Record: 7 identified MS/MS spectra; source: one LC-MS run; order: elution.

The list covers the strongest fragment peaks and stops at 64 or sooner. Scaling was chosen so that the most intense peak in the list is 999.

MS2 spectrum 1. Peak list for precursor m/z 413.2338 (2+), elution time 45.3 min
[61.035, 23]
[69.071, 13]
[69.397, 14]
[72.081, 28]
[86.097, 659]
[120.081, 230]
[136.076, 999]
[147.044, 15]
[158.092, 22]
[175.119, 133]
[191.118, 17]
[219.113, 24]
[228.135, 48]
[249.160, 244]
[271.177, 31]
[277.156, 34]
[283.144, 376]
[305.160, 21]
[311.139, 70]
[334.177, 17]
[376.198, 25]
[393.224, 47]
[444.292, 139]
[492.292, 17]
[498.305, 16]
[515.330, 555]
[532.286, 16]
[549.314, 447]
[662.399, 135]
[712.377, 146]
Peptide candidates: {"IYGVAFR": "confident"}
Mods: none
Calculated monoisotopic mass: 824.4545 Da
Precursor mass error: -1.7 ppm
Measured neutral mass: 824.453 Da
Order not shown by the fragments: A5-F6
Interpreted peaks:
| m/z | ion |
|---|---|
| 175.12 | y1 +R |
| 393.22 | y3 +AF |
| 492.29 | y4 +V |
| 549.31 | y5 +G |
| 712.38 | y6 +Y |
| 277.16 | b2 +IY |
| 334.18 | b3 +G |
| 158.09 | y1-17 |
| 305.16 | y2-17 |
| 376.20 | y3-17 |
| 532.29 | y5-17 |
| 249.16 | a2 |
| 191.12 | AF-28 internal |
| 219.11 | AF internal |
| 228.14 | GVA internal |
| 72.08 | immonium V |
| 86.10 | immonium L/I |
| 120.08 | immonium F |
| 136.08 | immonium Y |

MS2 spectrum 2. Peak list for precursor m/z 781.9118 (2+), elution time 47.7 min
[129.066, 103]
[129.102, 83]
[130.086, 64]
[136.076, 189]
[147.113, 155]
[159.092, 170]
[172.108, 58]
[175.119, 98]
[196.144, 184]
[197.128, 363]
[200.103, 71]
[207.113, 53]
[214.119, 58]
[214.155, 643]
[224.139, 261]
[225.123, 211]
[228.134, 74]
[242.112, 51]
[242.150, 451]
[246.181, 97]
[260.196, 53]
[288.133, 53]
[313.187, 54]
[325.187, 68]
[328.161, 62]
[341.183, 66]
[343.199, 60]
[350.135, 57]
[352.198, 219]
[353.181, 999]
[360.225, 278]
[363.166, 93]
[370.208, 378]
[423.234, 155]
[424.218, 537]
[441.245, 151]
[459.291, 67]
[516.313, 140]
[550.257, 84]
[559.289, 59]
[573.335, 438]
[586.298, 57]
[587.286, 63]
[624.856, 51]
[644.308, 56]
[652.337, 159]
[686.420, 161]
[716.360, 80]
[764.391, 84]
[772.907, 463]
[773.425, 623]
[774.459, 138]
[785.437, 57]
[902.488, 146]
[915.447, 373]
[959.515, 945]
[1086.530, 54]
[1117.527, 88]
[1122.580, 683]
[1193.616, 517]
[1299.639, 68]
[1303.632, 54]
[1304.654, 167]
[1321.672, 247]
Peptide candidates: {"QLQAYGESLGGVNVK": "confident"}
Mods: none
Calculated monoisotopic mass: 1561.8100 Da
Precursor mass error: -0.6 ppm
Measured neutral mass: 1561.809 Da
Order not shown by the fragments: Q1-L2, E7-S8
Interpreted peaks:
| m/z | ion |
|---|---|
| 147.11 | y1 +K |
| 246.18 | y2 +V |
| 360.23 | y3 +N |
| 459.29 | y4 +V |
| 516.31 | y5 +G |
| 573.34 | y6 +G |
| 686.42 | y7 +L |
| 902.49 | y9 +ES |
| 959.52 | y10 +G |
| 1122.58 | y11 +Y |
| 1193.62 | y12 +A |
| 1321.67 | y13 +Q |
| 242.15 | b2 +QL |
| 370.21 | b3 +Q |
| 441.25 | b4 +A |
| 129.10 | y1-18 |
| 130.09 | y1-17 |
| 343.20 | y3-17 |
| 1304.65 | y13-17 |
| 652.34 | y13-18^2 |
| 224.14 | b2-18 |
| 225.12 | b2-17 |
| 352.20 | b3-18 |
| 353.18 | b3-17 |
| 423.23 | b4-18 |
| 424.22 | b4-17 |
| 586.30 | b5-18 |
| 587.29 | b5-17 |
| 644.31 | b6-17 |
| 1086.53 | b11-18 |
| 1299.64 | b13-18 |
| 214.16 | a2 |
| 772.91 | p-18^2 |
| 172.11 | QA-28 internal |
| 200.10 | QA internal |
| 214.12 | VN internal |
| 228.13 | LGG internal |
| 313.19 | LQA internal |
| 328.16 | GGVN internal |
| 350.14 | YGE internal |
| 363.17 | QAY internal |
| 136.08 | immonium Y |

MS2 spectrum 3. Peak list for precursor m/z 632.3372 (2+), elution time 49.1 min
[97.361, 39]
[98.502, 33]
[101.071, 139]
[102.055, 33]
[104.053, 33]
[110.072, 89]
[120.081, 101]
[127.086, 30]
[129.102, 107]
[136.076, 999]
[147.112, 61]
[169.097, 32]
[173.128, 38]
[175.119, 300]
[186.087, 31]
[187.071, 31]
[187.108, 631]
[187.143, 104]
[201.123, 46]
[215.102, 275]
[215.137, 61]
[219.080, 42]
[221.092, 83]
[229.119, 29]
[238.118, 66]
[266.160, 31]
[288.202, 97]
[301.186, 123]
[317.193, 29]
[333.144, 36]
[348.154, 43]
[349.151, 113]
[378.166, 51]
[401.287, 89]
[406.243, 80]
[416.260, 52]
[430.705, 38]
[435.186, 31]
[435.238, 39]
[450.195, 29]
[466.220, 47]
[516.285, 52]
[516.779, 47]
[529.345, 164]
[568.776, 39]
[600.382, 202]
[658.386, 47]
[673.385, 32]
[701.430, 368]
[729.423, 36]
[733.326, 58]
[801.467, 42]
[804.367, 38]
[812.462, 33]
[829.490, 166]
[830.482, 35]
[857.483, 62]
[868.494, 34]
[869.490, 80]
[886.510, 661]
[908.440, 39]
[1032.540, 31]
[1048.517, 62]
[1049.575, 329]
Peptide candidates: {"DVYGQTAQLIR": "confident"}
Mods: none
Calculated monoisotopic mass: 1262.6619 Da
Precursor mass error: -1.6 ppm
Measured neutral mass: 1262.660 Da
Order not shown by the fragments: D1-V2
Interpreted peaks:
| m/z | ion |
|---|---|
| 175.12 | y1 +R |
| 288.20 | y2 +I |
| 401.29 | y3 +L |
| 529.35 | y4 +Q |
| 600.38 | y5 +A |
| 701.43 | y6 +T |
| 829.49 | y7 +Q |
| 886.51 | y8 +G |
| 1049.58 | y9 +Y |
| 215.10 | b2 +DV |
| 378.17 | b3 +Y |
| 435.19 | b4 +G |
| 812.46 | y7-17 |
| 406.24 | y7-18^2 |
| 868.49 | y8-18 |
| 869.49 | y8-17 |
| 1032.54 | y9-17 |
| 516.29 | y9-18^2 |
| 516.78 | y9-17^2 |
| 187.11 | a2 |
| 186.09 | GQ internal |
| 221.09 | YG internal |
| 349.15 | YGQ internal |
| 450.20 | YGQT internal |
| 101.07 | immonium Q |
| 136.08 | immonium Y |

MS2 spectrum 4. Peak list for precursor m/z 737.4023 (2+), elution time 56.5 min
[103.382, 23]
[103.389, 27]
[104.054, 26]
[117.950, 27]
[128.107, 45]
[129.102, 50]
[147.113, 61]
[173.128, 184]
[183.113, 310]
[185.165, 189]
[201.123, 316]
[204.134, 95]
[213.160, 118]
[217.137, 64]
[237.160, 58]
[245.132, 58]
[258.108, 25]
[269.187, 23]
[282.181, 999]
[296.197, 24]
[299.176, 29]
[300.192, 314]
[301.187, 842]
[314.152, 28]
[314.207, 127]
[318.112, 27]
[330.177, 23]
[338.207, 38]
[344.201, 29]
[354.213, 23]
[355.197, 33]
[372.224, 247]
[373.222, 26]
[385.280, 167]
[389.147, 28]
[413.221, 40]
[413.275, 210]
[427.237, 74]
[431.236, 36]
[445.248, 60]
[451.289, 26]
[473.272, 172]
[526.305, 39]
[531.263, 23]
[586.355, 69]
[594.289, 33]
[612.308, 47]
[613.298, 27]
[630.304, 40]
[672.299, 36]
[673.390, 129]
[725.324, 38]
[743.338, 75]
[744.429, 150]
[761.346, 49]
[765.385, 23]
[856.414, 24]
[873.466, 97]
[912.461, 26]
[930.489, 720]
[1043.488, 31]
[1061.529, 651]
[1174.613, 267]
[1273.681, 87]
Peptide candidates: {"VTVIMGEASLTAPGK": "confident"}
Mods: none
Calculated monoisotopic mass: 1472.7909 Da
Precursor mass error: -0.6 ppm
Measured neutral mass: 1472.790 Da
Order not shown by the fragments: V1-T2
Interpreted peaks:
| m/z | ion |
|---|---|
| 147.11 | y1 +K |
| 204.13 | y2 +G |
| 301.19 | y3 +P |
| 372.22 | y4 +A |
| 473.27 | y5 +T |
| 586.36 | y6 +L |
| 673.39 | y7 +S |
| 744.43 | y8 +A |
| 873.47 | y9 +E |
| 930.49 | y10 +G |
| 1061.53 | y11 +M |
| 531.26 | y11^2 |
| 1174.61 | y12 +I |
| 1273.68 | y13 +V |
| 201.12 | b2 +VT |
| 300.19 | b3 +V |
| 413.28 | b4 +I |
| 129.10 | y1-18 |
| 354.21 | y4-18 |
| 355.20 | y4-17 |
| 183.11 | b2-18 |
| 282.18 | b3-18 |
| 526.31 | b5-18 |
| 173.13 | a2 |
| 385.28 | a4 |
| 185.17 | VI-28 internal |
| 213.16 | VI internal |
| 217.14 | IM-28 internal |
| 245.13 | IM internal |
| 258.11 | GEA internal |
| 296.20 | TVI-18 internal |
| 314.21 | TVI internal |
| 318.11 | MGE internal |
| 344.20 | VIM internal |
| 389.15 | MGEA internal |
| 445.25 | TVIM internal |
| 104.05 | immonium M |

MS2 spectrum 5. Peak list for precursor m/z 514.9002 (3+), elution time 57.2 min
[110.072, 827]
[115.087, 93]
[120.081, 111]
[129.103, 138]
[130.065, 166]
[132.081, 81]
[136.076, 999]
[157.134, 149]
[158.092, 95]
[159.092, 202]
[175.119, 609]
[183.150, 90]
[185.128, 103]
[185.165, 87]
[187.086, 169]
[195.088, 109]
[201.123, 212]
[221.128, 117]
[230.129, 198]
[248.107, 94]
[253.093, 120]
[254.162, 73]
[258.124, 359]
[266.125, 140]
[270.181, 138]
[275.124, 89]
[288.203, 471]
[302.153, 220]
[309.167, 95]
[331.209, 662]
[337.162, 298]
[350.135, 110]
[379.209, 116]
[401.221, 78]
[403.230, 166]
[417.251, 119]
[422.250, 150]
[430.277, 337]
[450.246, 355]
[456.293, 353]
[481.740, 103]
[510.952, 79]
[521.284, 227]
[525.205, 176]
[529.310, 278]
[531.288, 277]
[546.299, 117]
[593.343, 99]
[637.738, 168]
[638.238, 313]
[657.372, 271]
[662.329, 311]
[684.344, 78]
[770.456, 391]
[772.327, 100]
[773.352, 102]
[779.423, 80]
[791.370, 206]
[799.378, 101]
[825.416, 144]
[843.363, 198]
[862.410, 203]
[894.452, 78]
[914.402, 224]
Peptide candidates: {"YEGMTVAEMQDLR": "confident"}
Mods: none
Calculated monoisotopic mass: 1541.6854 Da
Precursor mass error: -4.3 ppm
Measured neutral mass: 1541.679 Da
Order not shown by the fragments: Y1-G3, M4-V6
Interpreted peaks:
| m/z | ion |
|---|---|
| 175.12 | y1 +R |
| 288.20 | y2 +L |
| 403.23 | y3 +D |
| 531.29 | y4 +Q |
| 662.33 | y5 +M |
| 791.37 | y6 +E |
| 862.41 | y7 +A |
| 350.14 | b3 +YEG |
| 158.09 | y1-17 |
| 136.08 | immonium Y |

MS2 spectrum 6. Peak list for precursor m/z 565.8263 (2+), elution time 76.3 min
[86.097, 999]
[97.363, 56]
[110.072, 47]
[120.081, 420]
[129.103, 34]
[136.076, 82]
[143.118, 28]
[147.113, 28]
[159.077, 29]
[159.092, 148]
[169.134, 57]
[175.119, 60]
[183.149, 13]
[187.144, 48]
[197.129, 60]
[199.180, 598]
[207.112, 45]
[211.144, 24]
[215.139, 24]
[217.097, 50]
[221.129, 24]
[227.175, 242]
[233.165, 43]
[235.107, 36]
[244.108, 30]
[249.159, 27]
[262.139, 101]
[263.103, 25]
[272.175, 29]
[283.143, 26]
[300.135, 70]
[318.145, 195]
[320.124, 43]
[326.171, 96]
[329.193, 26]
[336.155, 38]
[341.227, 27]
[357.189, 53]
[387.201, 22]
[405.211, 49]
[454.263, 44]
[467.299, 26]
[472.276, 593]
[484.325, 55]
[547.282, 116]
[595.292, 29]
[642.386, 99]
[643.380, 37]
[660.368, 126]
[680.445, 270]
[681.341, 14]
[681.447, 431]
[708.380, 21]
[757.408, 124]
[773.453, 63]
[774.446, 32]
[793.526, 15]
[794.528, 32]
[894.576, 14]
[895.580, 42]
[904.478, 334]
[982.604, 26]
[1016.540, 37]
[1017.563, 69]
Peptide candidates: {"ILFDGIPLDK": "confident"}
Mods: none
Calculated monoisotopic mass: 1129.6383 Da
Precursor mass error: -0.2 ppm
Measured neutral mass: 1129.638 Da
Order not shown by the fragments: G5-I6, P7-L8
Interpreted peaks:
| m/z | ion |
|---|---|
| 147.11 | y1 +K |
| 262.14 | y2 +D |
| 472.28 | y4 +PL |
| 642.39 | y6 +GI |
| 757.41 | y7 +D |
| 904.48 | y8 +F |
| 1017.56 | y9 +L |
| 227.18 | b2 +IL |
| 129.10 | y1-18 |
| 454.26 | y4-18 |
| 199.18 | a2 |
| 183.15 | IP-28 internal |
| 211.14 | IP internal |
| 235.11 | FD-28 internal |
| 263.10 | FD internal |
| 320.12 | FDG internal |
| 326.17 | PLD internal |
| 86.10 | immonium L/I |
| 120.08 | immonium F |

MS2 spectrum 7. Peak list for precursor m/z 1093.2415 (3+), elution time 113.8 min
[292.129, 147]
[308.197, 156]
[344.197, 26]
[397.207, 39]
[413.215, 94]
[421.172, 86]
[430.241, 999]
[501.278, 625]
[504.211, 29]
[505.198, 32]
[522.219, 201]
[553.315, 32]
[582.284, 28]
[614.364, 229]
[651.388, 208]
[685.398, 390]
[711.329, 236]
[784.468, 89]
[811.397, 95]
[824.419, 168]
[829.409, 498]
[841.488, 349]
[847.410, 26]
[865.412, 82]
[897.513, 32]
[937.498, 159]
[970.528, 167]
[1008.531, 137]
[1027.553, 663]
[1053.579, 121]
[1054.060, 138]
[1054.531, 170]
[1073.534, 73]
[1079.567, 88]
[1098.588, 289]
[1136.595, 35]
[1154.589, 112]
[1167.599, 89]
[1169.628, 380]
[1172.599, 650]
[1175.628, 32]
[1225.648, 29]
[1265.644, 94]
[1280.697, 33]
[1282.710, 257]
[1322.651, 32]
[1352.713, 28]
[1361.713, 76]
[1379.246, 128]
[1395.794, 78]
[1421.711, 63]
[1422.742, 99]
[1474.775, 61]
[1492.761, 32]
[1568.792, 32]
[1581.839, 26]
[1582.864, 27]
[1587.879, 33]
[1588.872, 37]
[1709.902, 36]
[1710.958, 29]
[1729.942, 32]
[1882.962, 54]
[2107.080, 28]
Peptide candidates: {"YQETPPLPFVPGLEGAGEILAAGEGVALAPGTR": "confident"}
Mods: none
Calculated monoisotopic mass: 3276.7030 Da
Precursor mass error: -0.1 ppm
Measured neutral mass: 3276.703 Da
Order not shown by the fragments: Y1-Q2, P5-L7, P8-F9, P11-E14, G15-E18, P30-R33
Interpreted peaks:
| m/z | ion |
|---|---|
| 430.24 | y4 |
| 501.28 | y5 +A |
| 614.36 | y6 +L |
| 685.40 | y7 +A |
| 784.47 | y8 +V |
| 841.49 | y9 +G |
| 970.53 | y10 +E |
| 1027.55 | y11 +G |
| 1098.59 | y12 +A |
| 1169.63 | y13 +A |
| 1282.71 | y14 +L |
| 1395.79 | y15 +I |
| 1709.90 | y19 |
| 292.13 | b2 +YQ |
| 421.17 | b3 +E |
| 522.22 | b4 +T |
| 829.41 | b7 +PPL |
| 1073.53 | b9 +PF |
| 1172.60 | b10 +V |
| 1568.79 | b14 |
| 413.22 | y4-17 |
| 504.21 | b4-18 |
| 505.20 | b4-17 |
| 811.40 | b7-18 |
| 1154.59 | b10-18 |
| 1422.74 | b13-17 |
| 308.20 | PPL internal |
| 344.20 | PFV internal |
| 397.21 | PGLE internal |
| 651.39 | PPLPFV internal |

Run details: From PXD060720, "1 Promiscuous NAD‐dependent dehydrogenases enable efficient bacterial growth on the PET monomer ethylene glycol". This sample is of Paracoccus denitrificans SD1 origin. Conditions of this sample: material: cells. Proteins were cut into peptides with trypsin. Tandem mass spectra were obtained on Orbitrap Exploris 480 by means of HCD fragmentation.